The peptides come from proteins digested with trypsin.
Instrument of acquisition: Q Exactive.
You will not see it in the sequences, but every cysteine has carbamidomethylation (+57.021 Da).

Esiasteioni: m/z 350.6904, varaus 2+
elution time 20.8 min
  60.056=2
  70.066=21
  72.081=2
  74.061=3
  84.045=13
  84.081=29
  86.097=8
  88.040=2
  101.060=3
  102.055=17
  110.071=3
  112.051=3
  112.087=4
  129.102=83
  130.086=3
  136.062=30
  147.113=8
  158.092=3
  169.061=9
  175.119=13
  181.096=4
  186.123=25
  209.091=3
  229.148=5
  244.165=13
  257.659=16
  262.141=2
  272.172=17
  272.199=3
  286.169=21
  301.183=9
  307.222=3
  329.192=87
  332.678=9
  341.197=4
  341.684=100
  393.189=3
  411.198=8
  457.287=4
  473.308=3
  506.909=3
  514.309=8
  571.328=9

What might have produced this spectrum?
EGGKGPR (0.99)

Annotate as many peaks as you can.
175.119 y(1)
272.172 y(2)
329.192 y(3)
457.287 y(4)
229.148 y(4)++
514.309 y(5)
257.659 y(5)++
571.328 y(6)
286.169 y(6)++
158.092 y(1)-NH3
169.061 b(2)-H2O
411.198 b(5)-H2O
102.055 a(1)
341.684 prec-H2O++
186.123 int. GK
70.066 immonium P
84.045 immonium E-H2O
84.081 immonium K-NH3
112.087 immonium R-NH3

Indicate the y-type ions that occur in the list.
y1, y2, y3, y4, y5 and y6.